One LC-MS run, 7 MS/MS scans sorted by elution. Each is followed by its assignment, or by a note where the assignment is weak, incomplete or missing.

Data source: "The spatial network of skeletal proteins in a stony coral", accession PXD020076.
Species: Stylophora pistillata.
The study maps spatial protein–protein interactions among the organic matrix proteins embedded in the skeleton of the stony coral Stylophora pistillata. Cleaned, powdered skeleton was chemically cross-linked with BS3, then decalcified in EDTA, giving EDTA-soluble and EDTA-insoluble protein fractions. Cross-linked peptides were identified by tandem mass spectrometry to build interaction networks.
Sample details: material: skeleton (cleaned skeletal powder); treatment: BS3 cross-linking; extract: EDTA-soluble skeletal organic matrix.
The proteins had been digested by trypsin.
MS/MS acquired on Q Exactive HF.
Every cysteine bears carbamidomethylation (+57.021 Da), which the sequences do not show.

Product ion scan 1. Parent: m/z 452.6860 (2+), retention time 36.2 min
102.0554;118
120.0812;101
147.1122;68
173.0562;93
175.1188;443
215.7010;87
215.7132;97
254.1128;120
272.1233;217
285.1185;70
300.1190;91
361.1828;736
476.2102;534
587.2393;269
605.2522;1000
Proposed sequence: SDPEADDR
ID confidence: 0.55
Assigned peaks:
* 102.0554 = E immonium
* 175.1188 = y1
* 272.1233 = a3
* 300.1190 = b3
* 476.2102 = y4
* 587.2393 = y5-H2O
* 605.2522 = y5

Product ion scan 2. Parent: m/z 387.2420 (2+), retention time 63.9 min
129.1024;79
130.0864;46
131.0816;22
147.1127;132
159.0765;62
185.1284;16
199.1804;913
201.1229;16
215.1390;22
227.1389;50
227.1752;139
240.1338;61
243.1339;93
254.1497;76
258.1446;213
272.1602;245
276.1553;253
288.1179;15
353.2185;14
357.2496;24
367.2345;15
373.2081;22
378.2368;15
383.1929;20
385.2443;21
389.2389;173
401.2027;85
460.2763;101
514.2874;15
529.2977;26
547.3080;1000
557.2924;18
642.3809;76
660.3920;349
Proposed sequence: LLSALEK
ID confidence: 0.98
Modified residues: none | Monoisotopic mass: 772.4695 Da | Backbone bonds with an ion: 6 of 6 | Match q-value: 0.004
Assigned peaks:
* 129.1024 = y1-H2O
* 130.0864 = y1-NH3
* 131.0816 = int(SA-CO)
* 147.1127 = y1
* 159.0765 = int(SA)
* 185.1284 = int(AL)
* 199.1804 = a2
* 201.1229 = int(LS)
* 215.1390 = int(LE-CO)
* 227.1752 = b2
* 243.1339 = int(LE)
* 254.1497 = int(LSA-H2O)
* 258.1446 = y2-H2O
* 272.1602 = int(LSA)
* 276.1553 = y2
* 357.2496 = a4
* 367.2345 = b4-H2O
* 378.2368 = p-H2O^2+
* 385.2443 = b4
* 389.2389 = y3
* 401.2027 = int(SALE)
* 460.2763 = y4
* 529.2977 = y5-H2O
* 547.3080 = y5
* 642.3809 = y6-H2O
* 660.3920 = y6

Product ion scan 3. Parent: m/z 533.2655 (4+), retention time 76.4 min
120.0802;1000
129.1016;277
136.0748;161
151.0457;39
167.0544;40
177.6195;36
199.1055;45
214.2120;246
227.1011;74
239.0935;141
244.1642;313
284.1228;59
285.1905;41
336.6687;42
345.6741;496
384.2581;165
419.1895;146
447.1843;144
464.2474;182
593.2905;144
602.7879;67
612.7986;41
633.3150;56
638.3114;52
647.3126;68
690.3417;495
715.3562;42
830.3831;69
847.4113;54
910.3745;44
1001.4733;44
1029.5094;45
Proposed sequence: unassigned

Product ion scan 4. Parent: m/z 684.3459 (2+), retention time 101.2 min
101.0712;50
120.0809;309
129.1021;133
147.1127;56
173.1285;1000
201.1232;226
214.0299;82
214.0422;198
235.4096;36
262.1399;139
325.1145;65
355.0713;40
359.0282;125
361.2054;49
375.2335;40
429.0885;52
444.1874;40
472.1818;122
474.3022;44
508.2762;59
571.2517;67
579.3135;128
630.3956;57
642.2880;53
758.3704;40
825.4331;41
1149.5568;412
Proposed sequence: no reliable match

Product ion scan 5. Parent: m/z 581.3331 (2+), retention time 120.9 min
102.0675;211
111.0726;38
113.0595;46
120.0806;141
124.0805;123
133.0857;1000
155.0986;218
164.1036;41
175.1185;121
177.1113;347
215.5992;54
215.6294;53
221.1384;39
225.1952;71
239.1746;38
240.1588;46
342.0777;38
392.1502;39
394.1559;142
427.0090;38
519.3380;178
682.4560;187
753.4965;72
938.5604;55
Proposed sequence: unknown

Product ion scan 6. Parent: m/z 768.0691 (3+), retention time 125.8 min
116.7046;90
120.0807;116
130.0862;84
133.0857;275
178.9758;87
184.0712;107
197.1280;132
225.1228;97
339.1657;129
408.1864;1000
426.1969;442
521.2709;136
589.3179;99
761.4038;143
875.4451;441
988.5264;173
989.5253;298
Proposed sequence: [-17.0265]-QINSLQFTAGATVINTAIEEAK
ID confidence: 0.90
Modified residues: cyclisation to pyroglutamate on the N-terminus | Monoisotopic mass: 2301.1852 Da | Backbone bonds with an ion: 7 of 21 | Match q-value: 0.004
Assigned peaks:
* 120.0807 = F immonium
* 130.0862 = y1-NH3
* 197.1280 = a2
* 225.1228 = b2
* 339.1657 = b3
* 408.1864 = b4-H2O
* 426.1969 = b4
* 521.2709 = b5-H2O
* 589.3179 = y5
* 761.4038 = y7
* 875.4451 = y8
* 988.5264 = y9

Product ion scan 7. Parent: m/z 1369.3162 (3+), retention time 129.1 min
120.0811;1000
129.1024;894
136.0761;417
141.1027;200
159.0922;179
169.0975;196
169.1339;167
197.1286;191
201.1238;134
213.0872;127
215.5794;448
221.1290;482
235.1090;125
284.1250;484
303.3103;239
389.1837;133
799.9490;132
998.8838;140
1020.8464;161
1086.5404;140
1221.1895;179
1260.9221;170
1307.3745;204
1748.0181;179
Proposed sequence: unassigned